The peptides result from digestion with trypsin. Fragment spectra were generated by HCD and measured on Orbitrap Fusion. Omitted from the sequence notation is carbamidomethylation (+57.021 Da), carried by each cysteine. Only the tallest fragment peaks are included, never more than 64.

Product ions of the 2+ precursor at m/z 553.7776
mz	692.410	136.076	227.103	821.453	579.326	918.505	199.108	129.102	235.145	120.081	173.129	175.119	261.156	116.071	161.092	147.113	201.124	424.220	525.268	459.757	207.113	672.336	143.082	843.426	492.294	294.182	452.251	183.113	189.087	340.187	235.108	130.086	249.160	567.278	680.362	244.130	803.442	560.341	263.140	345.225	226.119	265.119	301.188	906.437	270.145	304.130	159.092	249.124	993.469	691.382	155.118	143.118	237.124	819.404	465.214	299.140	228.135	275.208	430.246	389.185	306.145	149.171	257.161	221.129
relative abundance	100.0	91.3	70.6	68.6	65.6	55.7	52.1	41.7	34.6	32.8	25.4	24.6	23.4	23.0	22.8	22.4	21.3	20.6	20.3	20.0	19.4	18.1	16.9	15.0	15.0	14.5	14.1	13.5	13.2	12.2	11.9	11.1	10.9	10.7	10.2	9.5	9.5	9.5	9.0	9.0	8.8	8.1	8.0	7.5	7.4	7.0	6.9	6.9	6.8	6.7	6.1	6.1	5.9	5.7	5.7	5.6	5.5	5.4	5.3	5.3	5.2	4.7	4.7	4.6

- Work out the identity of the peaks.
  120.081 [immonium F], 129.102 [y1-H2O], 130.086 [y1-NH3], 136.076 [immonium Y], 147.113 [y1], 173.129 [a2], 183.113 [b2-H2O], 201.124 [b2], 244.130 [y2-NH3], 261.156 [y2], 263.140 [y4 2+], 270.145 [b3-H2O], 424.220 [y3], 525.268 [y4], 672.336 [y5], 819.404 [y6], 906.437 [y7], 993.469 [y8]

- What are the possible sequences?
  LSSFFTYNK (0.99)